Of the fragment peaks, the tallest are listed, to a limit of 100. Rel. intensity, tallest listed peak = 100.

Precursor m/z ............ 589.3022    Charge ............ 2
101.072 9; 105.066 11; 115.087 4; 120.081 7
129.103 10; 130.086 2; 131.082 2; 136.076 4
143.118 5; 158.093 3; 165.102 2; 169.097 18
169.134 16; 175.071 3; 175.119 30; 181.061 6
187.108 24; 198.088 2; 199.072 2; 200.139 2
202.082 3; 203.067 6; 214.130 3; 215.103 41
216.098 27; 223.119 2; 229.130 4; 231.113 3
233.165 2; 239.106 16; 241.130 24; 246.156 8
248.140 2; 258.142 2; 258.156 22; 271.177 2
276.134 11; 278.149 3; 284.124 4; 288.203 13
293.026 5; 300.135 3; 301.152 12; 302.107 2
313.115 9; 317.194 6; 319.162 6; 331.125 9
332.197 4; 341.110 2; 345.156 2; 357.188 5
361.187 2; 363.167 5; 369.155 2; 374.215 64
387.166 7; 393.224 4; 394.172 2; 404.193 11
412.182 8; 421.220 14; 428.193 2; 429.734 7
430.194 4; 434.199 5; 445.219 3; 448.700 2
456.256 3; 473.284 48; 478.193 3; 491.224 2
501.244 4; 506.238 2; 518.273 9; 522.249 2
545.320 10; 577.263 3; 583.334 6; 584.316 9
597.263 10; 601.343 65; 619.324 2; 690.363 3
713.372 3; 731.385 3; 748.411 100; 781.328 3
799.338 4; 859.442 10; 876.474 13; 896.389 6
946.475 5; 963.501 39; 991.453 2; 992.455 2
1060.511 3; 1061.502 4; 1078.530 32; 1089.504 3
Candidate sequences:
1. VDSQFQVGAAR	99%
Mods: none
Mass error: +0.9 ppm
Explained intensity: 66%
Bonds covered: 10 of 10
Precursor neutral mass: 1176.590 Da
Residues whose order the peaks leave open: none
Peak identities: 101.072 [immonium Q]; 120.081 [immonium F]; 158.093 [y1-NH3+]; 175.071 [int(DS-CO)]; 175.119 [y1+]; 187.108 [a2+]; 198.088 [int(SQ-H2O)]; 203.067 [int(DS)]; 215.103 [b2+]; 216.098 [int(SQ)]; 229.130 [y2-NH3+]; 246.156 [y2+]; 248.140 [int(QF-CO)]; 276.134 [int(QF)]; 284.124 [b3-H2O+]; 313.115 [int(DSQ-H2O)]; 317.194 [y3+]; 331.125 [int(DSQ)]; 345.156 [int(SQF-H2O)]; 357.188 [y4-NH3+]; 363.167 [int(SQF)]; 374.215 [y4+]; 404.193 [int(QFQ)]; 412.182 [b4-H2O+]; 430.194 [b4+]; 456.256 [y5-NH3+]; 473.284 [y5+]; 478.193 [int(DSQF)]; 491.224 [int(SQFQ)]; 577.263 [b5+]; 584.316 [y6-NH3+]; 601.343 [y6+]; 731.385 [y7-NH3+]; 748.411 [y7+]; 859.442 [y8-NH3+]; 876.474 [y8+]; 946.475 [y9-NH3+]; 963.501 [y9+]; 1060.511 [y10-H2O+]; 1061.502 [y10-NH3+]; 1078.530 [y10+]

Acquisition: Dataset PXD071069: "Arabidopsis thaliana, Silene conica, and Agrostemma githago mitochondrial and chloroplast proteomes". Experimental condition: organism: Arabidopsis thaliana; strain: Col-0; material: purified chloroplasts from rosette leaves; time: about 9 weeks after sowing; medium: potting mix, short day (10 h light); extract: PreOmics iST lysis, S-trap tryptic digest. Cleaved with trypsin. Fragmentation: HCD; instrument: Q Exactive HF.